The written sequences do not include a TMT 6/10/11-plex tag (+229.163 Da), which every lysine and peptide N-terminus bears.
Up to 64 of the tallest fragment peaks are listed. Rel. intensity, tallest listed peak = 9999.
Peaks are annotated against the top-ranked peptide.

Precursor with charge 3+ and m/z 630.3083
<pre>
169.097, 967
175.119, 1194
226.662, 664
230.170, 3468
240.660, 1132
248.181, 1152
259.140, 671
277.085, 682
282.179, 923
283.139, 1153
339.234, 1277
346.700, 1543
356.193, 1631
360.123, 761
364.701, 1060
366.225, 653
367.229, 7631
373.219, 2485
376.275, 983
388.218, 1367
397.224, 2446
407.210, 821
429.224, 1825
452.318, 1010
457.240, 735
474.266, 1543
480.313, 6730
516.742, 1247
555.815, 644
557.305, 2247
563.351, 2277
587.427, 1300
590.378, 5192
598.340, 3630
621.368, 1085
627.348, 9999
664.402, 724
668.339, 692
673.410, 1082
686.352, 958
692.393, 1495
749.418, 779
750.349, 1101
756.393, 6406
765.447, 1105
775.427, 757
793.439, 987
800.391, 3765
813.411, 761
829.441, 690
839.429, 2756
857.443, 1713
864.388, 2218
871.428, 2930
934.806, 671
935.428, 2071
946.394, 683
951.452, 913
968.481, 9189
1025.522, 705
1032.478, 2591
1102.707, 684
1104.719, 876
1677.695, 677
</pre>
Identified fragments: y1 175.119; y3 373.219; y4 474.266; y6 750.349; y7 864.388; y8 935.428; y9 1032.478; y9^2+ 516.742; b1 367.229; b2 480.313; b2^2+ 240.660; b3 627.348; b4 756.393; b5 857.443; b5^2+ 429.224; b7 1025.522; y2-17 259.140; y3-17 356.193; y4-17 457.240; y5-64 557.305; y7-64 800.391; y8-64 871.428; y9-64 968.481; b3-64 563.351; b4-64 692.393; b5-64 793.439; b5-18 839.429; a1 339.234; a2 452.318; a5 829.441; int(PA) 169.097; int(M(ox)E) 277.085; int(PAN) 283.139; intact tag 230.170
Proposed peptide: HLM(ox)ETPANEM(ox)TPTR
How sure: secure
Next best: none close
Mods: oxidation on M3 and oxidation on M10
Formula: C75[13C]4H130N21[15N]O27S2
Bonds covered: 11 of 13
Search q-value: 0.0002
From protein: Cytosol aminopeptidase (LAP3, A0A8C0M6L4)
Residues: 201-214
Organism: Canis lupus

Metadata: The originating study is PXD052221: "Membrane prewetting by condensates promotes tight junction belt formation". Source organism: Canis lupus familiaris. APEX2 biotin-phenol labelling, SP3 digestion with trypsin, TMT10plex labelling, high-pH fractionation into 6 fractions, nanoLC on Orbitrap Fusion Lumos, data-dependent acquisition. Recorded for this sample: strain: MDCK-II. enzyme=trypsin. Which instrument? Orbitrap Fusion Lumos.